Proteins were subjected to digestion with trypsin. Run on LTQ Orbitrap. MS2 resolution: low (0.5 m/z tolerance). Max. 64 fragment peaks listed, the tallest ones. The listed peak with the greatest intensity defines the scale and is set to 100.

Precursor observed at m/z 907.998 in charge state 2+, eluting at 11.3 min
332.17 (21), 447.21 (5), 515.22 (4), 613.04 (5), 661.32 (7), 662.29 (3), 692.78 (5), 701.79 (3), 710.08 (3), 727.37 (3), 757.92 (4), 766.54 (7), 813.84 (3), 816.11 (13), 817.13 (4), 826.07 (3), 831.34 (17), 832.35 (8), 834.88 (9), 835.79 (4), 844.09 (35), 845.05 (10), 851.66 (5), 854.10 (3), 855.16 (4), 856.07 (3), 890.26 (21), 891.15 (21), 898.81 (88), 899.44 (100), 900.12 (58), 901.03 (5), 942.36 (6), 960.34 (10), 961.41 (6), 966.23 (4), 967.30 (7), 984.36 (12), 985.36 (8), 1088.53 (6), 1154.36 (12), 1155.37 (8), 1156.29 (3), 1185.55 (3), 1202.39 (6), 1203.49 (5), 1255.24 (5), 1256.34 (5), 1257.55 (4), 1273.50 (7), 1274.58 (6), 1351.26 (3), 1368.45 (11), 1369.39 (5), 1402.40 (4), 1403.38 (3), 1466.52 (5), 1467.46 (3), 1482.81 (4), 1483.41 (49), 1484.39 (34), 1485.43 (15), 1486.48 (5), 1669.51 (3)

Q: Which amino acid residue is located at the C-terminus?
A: K, lysine.

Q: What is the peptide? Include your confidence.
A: LAVEEANKEGLTIDGKK (confidence 99%)

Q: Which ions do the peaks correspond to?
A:
m/z 332.17: y3 +GKK
m/z 447.21: y4 +D
m/z 661.32: y6 +TI
m/z 831.34: y8 +GL
m/z 960.34: y9 +E
m/z 1088.53: y10 +K
m/z 1202.39: y11 +N
m/z 1273.50: y12 +A
m/z 701.79: y13²⁺ +E
m/z 816.11: y15²⁺ +VE
m/z 613.04: b6
m/z 727.37: b7 +N
m/z 855.16: b8 +K
m/z 984.36: b9 +E
m/z 1154.36: b11 +GL
m/z 1368.45: b13 +TI
m/z 1483.41: b14 +D
m/z 834.88: b16²⁺ +GK
m/z 942.36: y9-H2O
m/z 1185.55: y11-NH3
m/z 710.08: b7-NH3
m/z 966.23: b9-H2O
m/z 967.30: b9-NH3
m/z 1466.52: b14-NH3
m/z 898.81: parent-H2O²⁺
m/z 662.29: y6 iso1
m/z 832.35: y8 iso1
m/z 961.41: y9 iso1
m/z 985.36: b9 iso1
m/z 1155.37: b11 iso1
m/z 1203.49: y11 iso1
m/z 1274.58: y12 iso1
m/z 1369.39: b13 iso1
m/z 1467.46: b14-NH3 iso1
m/z 1484.39: b14 iso1

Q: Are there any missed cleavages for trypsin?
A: Yes: after K8 and K16 (2 in all).

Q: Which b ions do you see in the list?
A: b6, b7, b8, b9, b11, b13, b14 and b16.

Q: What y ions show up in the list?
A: y3, y4, y6, y8, y9, y10, y11, y12, y13 and y15.